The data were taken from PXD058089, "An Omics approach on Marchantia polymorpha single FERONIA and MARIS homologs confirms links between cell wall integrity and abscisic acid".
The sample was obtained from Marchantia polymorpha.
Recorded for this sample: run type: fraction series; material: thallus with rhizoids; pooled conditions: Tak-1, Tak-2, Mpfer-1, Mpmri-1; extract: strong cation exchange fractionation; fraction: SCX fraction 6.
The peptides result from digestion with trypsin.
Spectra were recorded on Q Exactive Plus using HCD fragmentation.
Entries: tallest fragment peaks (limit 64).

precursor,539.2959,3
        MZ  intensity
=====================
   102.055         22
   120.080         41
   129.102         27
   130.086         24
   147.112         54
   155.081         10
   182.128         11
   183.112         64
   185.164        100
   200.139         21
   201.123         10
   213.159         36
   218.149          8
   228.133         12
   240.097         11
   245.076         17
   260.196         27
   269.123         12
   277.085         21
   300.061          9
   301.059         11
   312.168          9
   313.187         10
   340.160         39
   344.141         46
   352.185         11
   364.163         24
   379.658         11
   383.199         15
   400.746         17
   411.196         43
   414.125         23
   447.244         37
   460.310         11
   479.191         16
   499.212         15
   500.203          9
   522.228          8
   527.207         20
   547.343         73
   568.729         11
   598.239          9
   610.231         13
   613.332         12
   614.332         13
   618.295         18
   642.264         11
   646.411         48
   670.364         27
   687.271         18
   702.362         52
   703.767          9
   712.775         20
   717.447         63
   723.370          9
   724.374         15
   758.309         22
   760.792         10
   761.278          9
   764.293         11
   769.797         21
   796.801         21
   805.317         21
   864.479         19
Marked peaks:
147.112	y1
260.196	y2
460.310	y4
547.343	y5
646.411	y6
717.447	y7
864.479	y8
702.362	y15(2+)
213.159	b2
129.102	y1-H2O
130.086	y1-NH3
670.364	y15-CH4SO(2+)
185.164	a2
269.123	PGGG internal
340.160	PGGGA internal
411.196	PGGGAA internal
102.055	E immonium
Assignment: LVPGGGAAEM[Oxidation]AVSSILK, 0.99
Modified residues: oxidation on M10
Formula: C70H122N18O23S
Precursor mass error: +0.5 ppm
Explained intensity: 46%
Bond coverage: 8 of 16
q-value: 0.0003
Observed mass: 1614.866 Da